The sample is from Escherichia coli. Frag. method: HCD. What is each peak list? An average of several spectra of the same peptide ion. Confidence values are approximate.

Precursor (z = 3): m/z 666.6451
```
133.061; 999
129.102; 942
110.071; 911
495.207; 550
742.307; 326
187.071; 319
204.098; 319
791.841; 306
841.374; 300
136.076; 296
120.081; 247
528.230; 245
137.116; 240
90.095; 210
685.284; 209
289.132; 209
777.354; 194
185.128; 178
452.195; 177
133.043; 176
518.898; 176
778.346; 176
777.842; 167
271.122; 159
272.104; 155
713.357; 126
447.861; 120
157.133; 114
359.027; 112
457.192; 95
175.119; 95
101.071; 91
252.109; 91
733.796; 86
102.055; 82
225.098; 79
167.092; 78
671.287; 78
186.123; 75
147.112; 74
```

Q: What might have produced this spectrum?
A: C(cam)KYC(cam)EKEFSHNVVLAN
Estimated confidence: 99%

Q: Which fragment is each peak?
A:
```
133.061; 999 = y1
129.102; 942 = ?
110.071; 911 = Imm-H
495.207; 550 = ?
742.307; 326 = b11^2
187.071; 319 = y2-17
204.098; 319 = y2
791.841; 306 = b12^2
841.374; 300 = b13^2
136.076; 296 = Imm-Y
120.081; 247 = Imm-F
528.230; 245 = ?
137.116; 240 = ?
90.095; 210 = ?
685.284; 209 = b10^2
289.132; 209 = b2
777.354; 194 = ?
185.128; 178 = internal LA
452.195; 177 = b3
133.043; 176 = a1
518.898; 176 = ?
778.346; 176 = ?
777.842; 167 = ?
271.122; 159 = b2-18
272.104; 155 = b2-17
713.357; 126 = ?
447.861; 120 = ?
157.133; 114 = internal LA-28
359.027; 112 = ?
457.192; 95 = ?
175.119; 95 = ?
101.071; 91 = ?
252.109; 91 = internal HN
733.796; 86 = b11-17^2
102.055; 82 = Imm-E
225.098; 79 = internal SH
167.092; 78 = ?
671.287; 78 = ?
186.123; 75 = ?
147.112; 74 = ?
```

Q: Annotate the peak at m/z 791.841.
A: What appears at m/z 791.841 is b12^2, namely the first 12 residues (CKYCEKEFSHNV), charge 2+.

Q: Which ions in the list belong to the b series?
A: b2, b3, b10, b11, b12 and b13.

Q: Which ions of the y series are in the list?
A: y1 and y2.